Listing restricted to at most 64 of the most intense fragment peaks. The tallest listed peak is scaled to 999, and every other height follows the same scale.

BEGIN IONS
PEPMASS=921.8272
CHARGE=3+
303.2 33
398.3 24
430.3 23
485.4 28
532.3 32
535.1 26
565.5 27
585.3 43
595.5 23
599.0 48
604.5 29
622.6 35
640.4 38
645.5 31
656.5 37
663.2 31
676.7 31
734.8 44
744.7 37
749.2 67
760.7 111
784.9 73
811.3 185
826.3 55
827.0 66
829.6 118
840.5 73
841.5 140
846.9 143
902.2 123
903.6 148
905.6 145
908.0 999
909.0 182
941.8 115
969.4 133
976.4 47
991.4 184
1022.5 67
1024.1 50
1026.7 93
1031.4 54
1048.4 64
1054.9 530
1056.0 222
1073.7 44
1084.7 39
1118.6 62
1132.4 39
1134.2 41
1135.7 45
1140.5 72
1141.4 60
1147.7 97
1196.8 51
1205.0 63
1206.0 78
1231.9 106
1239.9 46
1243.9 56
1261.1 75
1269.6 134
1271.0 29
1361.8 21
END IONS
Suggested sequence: (+43.01)-LIEEKGAVEALAAALAHISGATSVDQR, long shot, 20%; else LIEEK(+43.01)GAVEALAAALAHISGATSVDQR, long shot, 10%
Precursor neutral mass: 2762.460 Da
Fragment annotation, assuming the first:
| m/z | ion |
|---|---|
| 303.2 | y2 |
| 599.0 | b11²⁺ |
| 604.5 | y5 |
| 656.5 | b5 |
| 749.2 | y15²⁺ |
| 1054.9 | y22²⁺ |
| 1118.6 | y23²⁺ |
| 1196.8 | b11 |

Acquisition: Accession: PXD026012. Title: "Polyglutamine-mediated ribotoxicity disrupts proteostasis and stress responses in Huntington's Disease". Organisms in this study: Homo sapiens and Mus musculus. Conditions of this sample: method: CID, ion trap MS/MS peak list (MaxQuant). The protein sample was treated with trypsin for digestion. Low-resolution MS/MS; allow 0.5 m/z on fragment masses.